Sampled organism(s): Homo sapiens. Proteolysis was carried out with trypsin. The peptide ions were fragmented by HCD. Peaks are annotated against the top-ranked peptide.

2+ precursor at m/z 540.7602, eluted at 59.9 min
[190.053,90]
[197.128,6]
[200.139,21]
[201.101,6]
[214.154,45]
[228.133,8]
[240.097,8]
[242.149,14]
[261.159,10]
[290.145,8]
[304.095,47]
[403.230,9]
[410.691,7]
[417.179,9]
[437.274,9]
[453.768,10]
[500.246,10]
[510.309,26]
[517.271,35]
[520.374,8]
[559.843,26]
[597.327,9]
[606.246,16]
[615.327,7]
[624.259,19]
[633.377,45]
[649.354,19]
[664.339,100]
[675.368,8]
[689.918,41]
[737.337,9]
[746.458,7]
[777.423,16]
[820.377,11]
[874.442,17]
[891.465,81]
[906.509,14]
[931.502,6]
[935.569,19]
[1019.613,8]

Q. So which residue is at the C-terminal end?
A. The residue is arginine (R).

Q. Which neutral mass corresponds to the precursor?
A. 1079.506 Da [(m/z − 1.00728) × 2].

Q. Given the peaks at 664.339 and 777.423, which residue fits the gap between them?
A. Spacing 113.084 -> leucine or isoleucine (L/I), residue mass 113.084.

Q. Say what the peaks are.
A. 290.145 y2 | 403.230 y3 | 517.271 y4 | 664.339 y5 | 777.423 y6 | 891.465 y7 | 190.053 b1 | 304.095 b2 | 417.179 b3 | 500.246 y4-17 | 874.442 y7-17 | 240.097 b2-64 | 200.139 int NL-28 | 228.133 int NL | 261.159 int LF

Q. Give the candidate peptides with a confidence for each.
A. (ac)-M(ox)NLFNLDR
Assignment confidence: almost certain

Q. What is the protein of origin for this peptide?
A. SWI/SNF-related matrix-associated actin-dependent regulator of chromatin subfamily A containing DEAD/H box 1 (SMARCAD1, Q9H4L7), residues 1 to 8.

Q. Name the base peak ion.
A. Peak m/z 664.339 -> y5: the last 5 residues (FNLDR), charge 1+.

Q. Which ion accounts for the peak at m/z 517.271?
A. The signal at m/z 517.271 corresponds to y4, namely the last 4 residues (NLDR), charge 1+.

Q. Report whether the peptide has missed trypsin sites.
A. No site was missed.